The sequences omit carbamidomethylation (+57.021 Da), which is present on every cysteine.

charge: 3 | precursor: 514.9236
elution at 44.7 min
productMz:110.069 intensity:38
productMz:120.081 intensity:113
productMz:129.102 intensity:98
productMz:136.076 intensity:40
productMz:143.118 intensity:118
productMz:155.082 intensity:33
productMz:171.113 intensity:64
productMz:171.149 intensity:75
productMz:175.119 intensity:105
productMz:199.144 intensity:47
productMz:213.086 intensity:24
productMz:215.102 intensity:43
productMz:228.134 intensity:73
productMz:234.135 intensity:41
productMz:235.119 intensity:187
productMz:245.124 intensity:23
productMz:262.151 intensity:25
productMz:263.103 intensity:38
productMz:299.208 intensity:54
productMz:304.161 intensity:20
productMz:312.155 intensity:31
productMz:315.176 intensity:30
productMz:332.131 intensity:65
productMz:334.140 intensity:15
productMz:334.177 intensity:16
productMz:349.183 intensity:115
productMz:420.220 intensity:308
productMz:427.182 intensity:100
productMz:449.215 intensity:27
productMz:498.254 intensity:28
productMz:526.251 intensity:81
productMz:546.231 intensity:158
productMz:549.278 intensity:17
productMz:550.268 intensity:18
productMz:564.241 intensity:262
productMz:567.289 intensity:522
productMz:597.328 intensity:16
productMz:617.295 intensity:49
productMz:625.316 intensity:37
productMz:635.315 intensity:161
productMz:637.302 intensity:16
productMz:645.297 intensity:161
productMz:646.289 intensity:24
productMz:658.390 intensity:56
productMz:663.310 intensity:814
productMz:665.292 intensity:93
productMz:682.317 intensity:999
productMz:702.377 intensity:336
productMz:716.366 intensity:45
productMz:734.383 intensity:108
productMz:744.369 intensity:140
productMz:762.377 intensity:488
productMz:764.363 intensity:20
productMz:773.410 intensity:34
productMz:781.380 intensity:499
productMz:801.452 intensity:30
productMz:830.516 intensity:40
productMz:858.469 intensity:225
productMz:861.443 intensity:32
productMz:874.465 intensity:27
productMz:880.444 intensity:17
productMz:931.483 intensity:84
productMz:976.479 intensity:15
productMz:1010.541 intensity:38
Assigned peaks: 110.069 [immonium H], 120.081 [immonium F], 171.149 [int. VV-CO], 175.119 [y1], 199.144 [int. VV], 213.086 [int. PD], 215.102 [int. DV], 235.119 [b2], 245.124 [y2-NH3], 262.151 [y2], 263.103 [int. N(deam)F], 312.155 [int. PDV], 332.131 [b3-H2O], 334.140 [int. N(deam)FA], 349.183 [y3], 420.220 [y4], 427.182 [int. PDVD], 449.215 [b4], 526.251 [int. PDVDV], 546.231 [b5-H2O], 549.278 [y5-H2O], 550.268 [y5-NH3], 564.241 [b5], 567.289 [y5], 625.316 [int. PDVDVV], 635.315 [a6], 645.297 [b6-H2O], 663.310 [b6], 665.292 [y6-NH3], 682.317 [y6], 734.383 [a7], 744.369 [b7-H2O], 762.377 [b7], 764.363 [y7-NH3], 781.380 [y7], 861.443 [b8], 880.444 [y8], 976.479 [b9]
Candidate sequences:
#1 HPDVDVVVN(deam)FASSR [99%]
Chemical formula: C67H103N19O23
Monoisotopic mass: 1541.7474 Da
Precursor error: +1.0 ppm
Share of listed intensity explained: 79%
Cleavages seen: 11 of 13
Precursor neutral mass: 1541.749 Da
Order taken from the database: H1-P2, D3-V4

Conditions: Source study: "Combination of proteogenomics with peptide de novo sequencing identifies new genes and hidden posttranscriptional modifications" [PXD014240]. Species sampled: Sordaria macrospora. Conditions of this sample: strain: R19027 (wild type); genotype: wild type; genome: PRJNA391581; material: mycelium; time: 7 days; medium: BMM liquid medium; method: trypsin digestion, pH 8. Peptides were generated by digestion with trypsin.